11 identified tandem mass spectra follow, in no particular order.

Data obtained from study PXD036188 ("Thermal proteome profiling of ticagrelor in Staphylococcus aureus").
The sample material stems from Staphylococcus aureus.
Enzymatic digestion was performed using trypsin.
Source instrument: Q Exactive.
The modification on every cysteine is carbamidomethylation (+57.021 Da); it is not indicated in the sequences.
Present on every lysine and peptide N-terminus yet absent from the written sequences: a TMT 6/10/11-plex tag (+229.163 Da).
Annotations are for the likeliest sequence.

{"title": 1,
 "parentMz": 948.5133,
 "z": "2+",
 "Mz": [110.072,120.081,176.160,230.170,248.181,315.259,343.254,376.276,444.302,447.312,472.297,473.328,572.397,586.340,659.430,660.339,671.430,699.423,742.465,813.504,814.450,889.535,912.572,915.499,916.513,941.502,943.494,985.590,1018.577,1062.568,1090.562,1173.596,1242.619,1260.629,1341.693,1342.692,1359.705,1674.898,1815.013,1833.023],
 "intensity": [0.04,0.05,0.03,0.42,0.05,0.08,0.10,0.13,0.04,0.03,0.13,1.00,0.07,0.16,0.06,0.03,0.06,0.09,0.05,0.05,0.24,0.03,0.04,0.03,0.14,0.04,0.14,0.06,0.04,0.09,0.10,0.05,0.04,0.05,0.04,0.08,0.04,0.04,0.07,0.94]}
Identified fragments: y1 = 376.276, y2 = 473.328, y3 = 572.397, y4 = 659.430, b1 = 343.254, b2 = 472.297, b3 = 586.340, b4 = 699.423, b5 = 814.450, b6 = 943.494, b7 = 1090.562, y5-CH4SO = 742.465, y6-CH4SO = 889.535, y7-CH4SO = 1018.577, b8-CH4SO = 1173.596, b9-CH4SO = 1260.629, b10-CH4SO = 1359.705, a1 = 315.259, a2 = 444.302, a4 = 671.430, a6 = 915.499, a7 = 1062.568, parent-CH4SO++ = 916.513, Imm-F = 120.081, tag ion = 230.170
Putative IDs: {"LENIDEFM[+15.9949]SVPK": 0.99}

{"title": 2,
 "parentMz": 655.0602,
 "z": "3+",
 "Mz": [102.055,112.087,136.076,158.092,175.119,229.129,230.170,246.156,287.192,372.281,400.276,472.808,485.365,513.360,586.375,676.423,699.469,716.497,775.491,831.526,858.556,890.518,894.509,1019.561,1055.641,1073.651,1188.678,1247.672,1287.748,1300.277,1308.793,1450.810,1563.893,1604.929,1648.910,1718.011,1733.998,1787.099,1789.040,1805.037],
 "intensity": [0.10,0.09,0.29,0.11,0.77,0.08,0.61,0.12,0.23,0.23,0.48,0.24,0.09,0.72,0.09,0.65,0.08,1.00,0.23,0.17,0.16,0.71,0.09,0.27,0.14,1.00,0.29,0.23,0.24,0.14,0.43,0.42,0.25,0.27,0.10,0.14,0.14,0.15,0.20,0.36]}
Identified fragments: y1 = 175.119, y2 = 246.156, y4 = 716.497, y5 = 831.526, y6++ = 472.808, y7 = 1073.651, y8 = 1188.678, y9 = 1287.748, y10 = 1450.810, y11 = 1563.893, b1 = 287.192, b2 = 400.276, b3 = 513.360, b4 = 676.423, b5 = 775.491, b6 = 890.518, b7 = 1019.561, b9 = 1247.672, b10 = 1604.929, b11 = 1718.011, b12 = 1789.040, y1-NH3 = 158.092, y2-NH3 = 229.129, y4-NH3 = 699.469, y7-H2O = 1055.641, a2 = 372.281, a3 = 485.365, int(IDK) = 586.375, Imm-E = 102.055, Imm-R-NH3 = 112.087, Imm-Y = 136.076, tag ion = 230.170
Putative IDs: {"GIIYVDEIDKIAR": 0.99}

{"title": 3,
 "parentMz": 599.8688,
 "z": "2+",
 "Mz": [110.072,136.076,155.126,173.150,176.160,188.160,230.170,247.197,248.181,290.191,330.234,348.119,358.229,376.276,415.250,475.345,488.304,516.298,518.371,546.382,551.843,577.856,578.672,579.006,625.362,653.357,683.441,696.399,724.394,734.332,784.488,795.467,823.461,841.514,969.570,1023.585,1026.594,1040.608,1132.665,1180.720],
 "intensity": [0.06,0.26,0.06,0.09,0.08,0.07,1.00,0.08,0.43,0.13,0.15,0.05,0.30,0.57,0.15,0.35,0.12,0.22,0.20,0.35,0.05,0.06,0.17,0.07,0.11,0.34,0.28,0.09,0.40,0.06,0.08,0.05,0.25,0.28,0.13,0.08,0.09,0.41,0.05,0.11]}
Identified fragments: y1 = 376.276, y2 = 475.345, y3 = 546.382, y4 = 683.441, y5 = 784.488, y6 = 841.514, b1 = 358.229, b2 = 415.250, b3 = 516.298, b4 = 653.357, b5 = 724.394, b6 = 823.461, a1 = 330.234, a3 = 488.304, a4 = 625.362, a5 = 696.399, a6 = 795.467, Imm-H = 110.072, tag ion = 230.170
Putative IDs: {"QGTHAVK": 0.99}

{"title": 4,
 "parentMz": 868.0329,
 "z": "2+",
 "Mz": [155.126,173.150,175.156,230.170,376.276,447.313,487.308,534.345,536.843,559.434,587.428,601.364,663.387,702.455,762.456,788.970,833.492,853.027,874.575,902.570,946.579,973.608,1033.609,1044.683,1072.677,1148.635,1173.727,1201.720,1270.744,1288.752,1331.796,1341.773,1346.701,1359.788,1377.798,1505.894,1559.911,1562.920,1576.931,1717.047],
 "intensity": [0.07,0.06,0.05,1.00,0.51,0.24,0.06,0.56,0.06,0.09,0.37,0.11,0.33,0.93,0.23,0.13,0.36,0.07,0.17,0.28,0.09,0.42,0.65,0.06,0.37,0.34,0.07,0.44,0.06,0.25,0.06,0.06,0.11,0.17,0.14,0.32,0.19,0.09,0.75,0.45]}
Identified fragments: y1 = 376.276, y2 = 447.313, y3 = 534.345, y4 = 663.387, y5 = 762.456, y6 = 833.492, y7 = 946.579, y8 = 1033.609, y9 = 1148.635, b1 = 587.428, b2 = 702.455, b4 = 902.570, b5 = 973.608, b5++ = 487.308, b6 = 1072.677, b6++ = 536.843, b7 = 1201.720, b7++ = 601.364, b8 = 1288.752, b9 = 1359.788, b8-H2O = 1270.744, b9-H2O = 1341.773, a1 = 559.434, a4 = 874.575, a6 = 1044.683, a7 = 1173.727, a9 = 1331.796, tag ion = 230.170
Putative IDs: {"KDSIAVESAK": 0.99}

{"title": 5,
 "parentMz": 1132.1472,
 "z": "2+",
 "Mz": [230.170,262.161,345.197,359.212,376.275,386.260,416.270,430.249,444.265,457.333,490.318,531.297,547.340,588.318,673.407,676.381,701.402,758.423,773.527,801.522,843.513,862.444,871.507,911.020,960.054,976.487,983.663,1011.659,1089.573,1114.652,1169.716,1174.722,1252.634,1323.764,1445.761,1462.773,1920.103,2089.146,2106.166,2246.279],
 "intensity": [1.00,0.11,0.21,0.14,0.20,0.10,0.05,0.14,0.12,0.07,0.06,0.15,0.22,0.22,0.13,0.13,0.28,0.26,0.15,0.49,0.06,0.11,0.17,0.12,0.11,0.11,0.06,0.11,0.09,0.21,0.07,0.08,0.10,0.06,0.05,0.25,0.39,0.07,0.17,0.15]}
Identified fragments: y1 = 376.275, y2 = 490.318, y3 = 547.340, y4 = 676.381, y6 = 862.444, y7 = 976.487, y8 = 1089.573, y9 = 1252.634, y11 = 1462.773, y13++ = 960.054, b1 = 345.197, b2 = 444.265, b3 = 801.522, b5 = 1011.659, b6 = 1174.722, a2 = 416.270, a3 = 773.527, a5 = 983.663, tag ion = 230.170
Putative IDs: {"DVKPIYLNGEEGNK": 0.99}

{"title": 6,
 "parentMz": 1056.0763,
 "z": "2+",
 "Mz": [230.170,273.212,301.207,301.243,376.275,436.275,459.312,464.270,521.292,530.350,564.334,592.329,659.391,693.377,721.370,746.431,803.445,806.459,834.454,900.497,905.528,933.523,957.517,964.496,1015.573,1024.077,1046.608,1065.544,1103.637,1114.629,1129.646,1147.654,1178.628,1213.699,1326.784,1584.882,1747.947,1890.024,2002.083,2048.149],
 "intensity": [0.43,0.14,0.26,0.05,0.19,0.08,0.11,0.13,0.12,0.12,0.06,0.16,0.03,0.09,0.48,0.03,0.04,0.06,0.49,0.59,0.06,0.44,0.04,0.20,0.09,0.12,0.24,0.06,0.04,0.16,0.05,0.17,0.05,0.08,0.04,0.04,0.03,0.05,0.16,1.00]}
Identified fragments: y1 = 376.275, y7 = 964.496, y8 = 1065.544, y9 = 1178.628, b1 = 301.207, b2 = 464.270, b3 = 521.292, b4 = 592.329, b5 = 721.370, b6 = 834.454, b7 = 933.523, b8 = 1046.608, b9 = 1147.654, y2-CH4SO = 459.312, y3-CH4SO = 530.350, y4-CH4SO = 659.391, y6-CH4SO = 803.445, y7-CH4SO = 900.497, y9-CH4SO = 1114.629, y10-CH4SO = 1213.699, y11-CH4SO = 1326.784, b9-H2O = 1129.646, a1 = 273.212, a2 = 436.275, a4 = 564.334, a5 = 693.377, a6 = 806.459, a7 = 905.528, parent-CH4SO++ = 1024.077, tag ion = 230.170
Putative IDs: {"AYGAELVLTPGSEAM[+15.9949]K": 0.99}

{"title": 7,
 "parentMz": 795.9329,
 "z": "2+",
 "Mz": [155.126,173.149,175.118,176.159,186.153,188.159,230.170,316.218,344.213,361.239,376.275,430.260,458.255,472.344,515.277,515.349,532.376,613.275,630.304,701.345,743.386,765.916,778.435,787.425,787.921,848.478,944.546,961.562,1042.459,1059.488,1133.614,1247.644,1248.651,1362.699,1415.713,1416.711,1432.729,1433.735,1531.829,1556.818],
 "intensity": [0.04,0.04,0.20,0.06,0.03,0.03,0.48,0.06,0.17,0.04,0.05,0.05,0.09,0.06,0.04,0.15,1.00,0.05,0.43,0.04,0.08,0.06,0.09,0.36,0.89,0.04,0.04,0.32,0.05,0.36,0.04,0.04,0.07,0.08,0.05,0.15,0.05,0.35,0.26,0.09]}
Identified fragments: y1 = 175.118, y2 = 532.376, y5 = 848.478, y6 = 961.562, y8 = 1133.614, y9 = 1247.644, b1 = 344.213, b2 = 458.255, b3 = 515.277, b4 = 630.304, b5 = 743.386, b8 = 1059.488, y2-NH3 = 515.349, b4-NH3 = 613.275, b8-NH3 = 1042.459, a1 = 316.218, a2 = 430.260, parent-NH3++ = 787.425, tag ion = 230.170
Putative IDs: {"NNGDLSNDKR": 0.99}

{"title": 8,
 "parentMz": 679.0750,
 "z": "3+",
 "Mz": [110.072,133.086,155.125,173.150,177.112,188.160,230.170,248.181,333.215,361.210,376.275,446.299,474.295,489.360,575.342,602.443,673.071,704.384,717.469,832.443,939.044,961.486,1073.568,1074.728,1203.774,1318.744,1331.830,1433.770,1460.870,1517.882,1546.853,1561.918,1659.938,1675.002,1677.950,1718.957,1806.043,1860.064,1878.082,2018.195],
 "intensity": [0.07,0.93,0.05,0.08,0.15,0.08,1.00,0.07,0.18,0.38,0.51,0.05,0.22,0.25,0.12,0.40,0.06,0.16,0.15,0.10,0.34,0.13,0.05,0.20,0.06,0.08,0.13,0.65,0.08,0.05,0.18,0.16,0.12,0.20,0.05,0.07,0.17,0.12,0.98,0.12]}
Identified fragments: y1 = 376.275, y2 = 489.360, y3 = 602.443, y4 = 717.469, y5 = 1074.728, y6 = 1203.774, y7 = 1331.830, y8 = 1460.870, y9 = 1561.918, y10 = 1675.002, b1 = 361.210, b2 = 474.295, b3 = 575.342, b4 = 704.384, b5 = 832.443, b6 = 961.486, b7 = 1318.744, b8 = 1433.770, b9 = 1546.853, b10 = 1659.938, a1 = 333.215, a2 = 446.299, parent-H2O+++ = 673.071, tag ion = 230.170
Putative IDs: {"MLTEQEKDIIK": 0.99}

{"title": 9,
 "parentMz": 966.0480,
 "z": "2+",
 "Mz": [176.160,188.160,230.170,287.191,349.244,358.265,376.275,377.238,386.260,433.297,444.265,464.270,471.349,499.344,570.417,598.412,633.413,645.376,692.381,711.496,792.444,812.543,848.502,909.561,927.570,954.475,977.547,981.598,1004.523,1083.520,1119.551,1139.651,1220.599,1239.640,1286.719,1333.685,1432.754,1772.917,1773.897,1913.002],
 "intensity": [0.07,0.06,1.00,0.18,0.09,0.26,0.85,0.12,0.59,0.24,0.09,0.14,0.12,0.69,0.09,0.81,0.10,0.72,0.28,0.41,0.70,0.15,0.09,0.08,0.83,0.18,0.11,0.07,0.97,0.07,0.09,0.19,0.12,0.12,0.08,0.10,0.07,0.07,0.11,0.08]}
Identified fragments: y1 = 376.275, y4 = 645.376, y5 = 792.444, y7 = 1004.523, y8 = 1119.551, y9 = 1220.599, y10 = 1333.685, y11 = 1432.754, b1 = 287.191, b2 = 386.260, b3 = 499.344, b4 = 598.412, b5 = 711.496, b6 = 812.543, b7 = 927.570, b9 = 1139.651, b10 = 1286.719, b7-H2O = 909.561, a2 = 358.265, a3 = 471.349, a4 = 570.417, tag ion = 230.170
Putative IDs: {"GVIVLTDPDFPGDK": 0.99}

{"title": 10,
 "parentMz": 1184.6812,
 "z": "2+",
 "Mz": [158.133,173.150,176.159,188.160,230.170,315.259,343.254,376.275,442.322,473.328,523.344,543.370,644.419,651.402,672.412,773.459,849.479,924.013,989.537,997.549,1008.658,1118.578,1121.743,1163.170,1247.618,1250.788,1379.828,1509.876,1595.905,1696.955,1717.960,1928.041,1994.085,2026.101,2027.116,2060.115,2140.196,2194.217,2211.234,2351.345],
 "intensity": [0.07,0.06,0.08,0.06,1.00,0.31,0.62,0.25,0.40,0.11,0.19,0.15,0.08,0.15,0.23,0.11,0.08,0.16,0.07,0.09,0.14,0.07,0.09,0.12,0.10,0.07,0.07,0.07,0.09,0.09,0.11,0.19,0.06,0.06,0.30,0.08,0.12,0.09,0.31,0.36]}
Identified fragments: y1 = 376.275, y2 = 523.344, y3 = 651.402, y4 = 1008.658, y5 = 1121.743, y6 = 1250.788, y7 = 1379.828, y9 = 1595.905, y10 = 1696.955, y13 = 2026.101, b1 = 343.254, b2 = 442.322, b3 = 543.370, b4 = 672.412, b5 = 773.459, b7 = 989.537, b8 = 1118.578, b9 = 1247.618, b11 = 1717.960, a1 = 315.259, a4 = 644.419, tag ion = 230.170
Putative IDs: {"IVTETSEEELKQFK": 0.99}

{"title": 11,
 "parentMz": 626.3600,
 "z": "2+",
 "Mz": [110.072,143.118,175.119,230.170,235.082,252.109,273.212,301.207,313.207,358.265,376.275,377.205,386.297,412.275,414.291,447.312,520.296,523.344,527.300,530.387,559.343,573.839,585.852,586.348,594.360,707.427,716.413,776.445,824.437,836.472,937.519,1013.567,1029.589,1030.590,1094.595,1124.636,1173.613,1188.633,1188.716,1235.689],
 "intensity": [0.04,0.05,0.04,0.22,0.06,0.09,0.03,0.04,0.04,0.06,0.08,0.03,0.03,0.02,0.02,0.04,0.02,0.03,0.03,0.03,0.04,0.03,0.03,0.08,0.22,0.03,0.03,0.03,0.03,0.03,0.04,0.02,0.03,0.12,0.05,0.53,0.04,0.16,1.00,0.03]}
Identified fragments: y1 = 376.275, y2 = 447.312, y5 = 776.445, b1 = 377.205, y1-H2O = 358.265, b2-CH4SO = 412.275, parent-CH4SO++ = 594.360, tag ion = 230.170
Putative IDs: {"M[+15.9949]VNNTAK": 0.90}